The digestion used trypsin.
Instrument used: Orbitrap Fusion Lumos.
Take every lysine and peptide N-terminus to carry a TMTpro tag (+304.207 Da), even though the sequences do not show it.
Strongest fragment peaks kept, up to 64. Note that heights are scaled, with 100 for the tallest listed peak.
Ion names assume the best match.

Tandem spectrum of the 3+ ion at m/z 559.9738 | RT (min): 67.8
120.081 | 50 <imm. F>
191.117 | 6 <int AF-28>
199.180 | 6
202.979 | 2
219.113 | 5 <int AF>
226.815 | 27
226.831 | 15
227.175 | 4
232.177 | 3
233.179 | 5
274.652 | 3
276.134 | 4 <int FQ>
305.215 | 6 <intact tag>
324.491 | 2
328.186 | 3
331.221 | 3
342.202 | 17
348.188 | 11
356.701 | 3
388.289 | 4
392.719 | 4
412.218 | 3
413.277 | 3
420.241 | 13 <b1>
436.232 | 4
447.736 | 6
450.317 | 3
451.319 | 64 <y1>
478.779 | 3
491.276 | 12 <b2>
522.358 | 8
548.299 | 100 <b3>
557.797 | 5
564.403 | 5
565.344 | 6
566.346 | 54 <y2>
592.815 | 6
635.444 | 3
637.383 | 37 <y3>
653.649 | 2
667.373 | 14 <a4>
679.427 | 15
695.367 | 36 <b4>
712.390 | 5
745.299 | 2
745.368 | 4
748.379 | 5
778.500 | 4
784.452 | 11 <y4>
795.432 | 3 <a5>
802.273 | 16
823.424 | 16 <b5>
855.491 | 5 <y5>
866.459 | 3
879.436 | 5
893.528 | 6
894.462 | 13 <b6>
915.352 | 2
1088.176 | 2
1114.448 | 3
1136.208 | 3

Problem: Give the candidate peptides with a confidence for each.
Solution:
1. DAGFQAFADK, very strong, 99%

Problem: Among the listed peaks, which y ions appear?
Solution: y1, y2, y3, y4 and y5.

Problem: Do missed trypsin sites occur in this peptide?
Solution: Zero missed sites.